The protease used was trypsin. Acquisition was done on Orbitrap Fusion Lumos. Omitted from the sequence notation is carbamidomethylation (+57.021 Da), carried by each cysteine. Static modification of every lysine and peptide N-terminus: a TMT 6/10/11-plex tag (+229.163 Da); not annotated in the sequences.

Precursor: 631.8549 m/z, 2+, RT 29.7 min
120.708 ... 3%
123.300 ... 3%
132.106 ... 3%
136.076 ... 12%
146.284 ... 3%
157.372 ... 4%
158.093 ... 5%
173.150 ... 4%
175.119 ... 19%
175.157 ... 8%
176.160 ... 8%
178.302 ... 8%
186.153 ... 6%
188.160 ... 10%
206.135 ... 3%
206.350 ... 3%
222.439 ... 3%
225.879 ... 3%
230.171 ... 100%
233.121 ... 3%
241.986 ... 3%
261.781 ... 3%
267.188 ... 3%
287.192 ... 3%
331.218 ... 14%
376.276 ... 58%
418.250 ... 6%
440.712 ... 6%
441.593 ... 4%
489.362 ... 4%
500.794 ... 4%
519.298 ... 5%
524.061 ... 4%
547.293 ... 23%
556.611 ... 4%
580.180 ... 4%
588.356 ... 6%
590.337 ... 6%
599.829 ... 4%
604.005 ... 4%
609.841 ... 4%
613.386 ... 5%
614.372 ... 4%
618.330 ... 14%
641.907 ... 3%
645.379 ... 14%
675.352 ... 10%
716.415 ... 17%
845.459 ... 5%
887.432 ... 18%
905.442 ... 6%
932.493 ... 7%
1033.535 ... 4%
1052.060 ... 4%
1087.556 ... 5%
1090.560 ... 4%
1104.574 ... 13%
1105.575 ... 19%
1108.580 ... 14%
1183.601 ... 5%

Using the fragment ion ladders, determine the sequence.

The neutral mass is 1261.695 Da for the 2+ precursor at m/z 631.8549.

y series, read from the C-terminus, beginning at water plus a proton (19.018):
y1 376.276: +357.258 = K(+229.16)
y3 588.356: +212.080 = perhaps D + P (order unknown)
y4 645.379: +57.023 = G
y5 716.415: +71.036 = A
y6 845.459: +129.044 = E
y7 932.493: +87.034 = S
From the last y ion up to MH+: 330.21 = T with the terminal +229.16

Reading from the N-terminal end, the b series starts at a proton (1.007):
b1 331.218: +330.211 = T with the terminal +229.16
b2 418.250: +87.032 = S
b3 547.293: +129.043 = E
b4 618.330: +71.037 = A
b5 675.352: +57.022 = G
b7 887.432: +212.080 = perhaps D + P (order unknown)
From the last b ion to the whole peptide (MH+, less water): 357.26 = K(+229.16)

These steps get as far as TSEAG<gap 212.080>K, leaving the gaps open.

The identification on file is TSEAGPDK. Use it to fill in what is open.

- PD: calculated 212.080, observed 212.080
Total: 1261.692 Da calculated, 1261.695 Da from the precursor.

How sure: secure
Assigned peaks: {"whole tag": 230.17, "b1": 331.22, "y1": 376.28, "b2": 418.25, "a3": 519.30, "b3": 547.29, "y3": 588.36, "a4": 590.34, "b4": 618.33, "y4": 645.38, "b5": 675.35, "y5": 716.42, "y6": 845.46, "b7": 887.43, "y7": 932.49}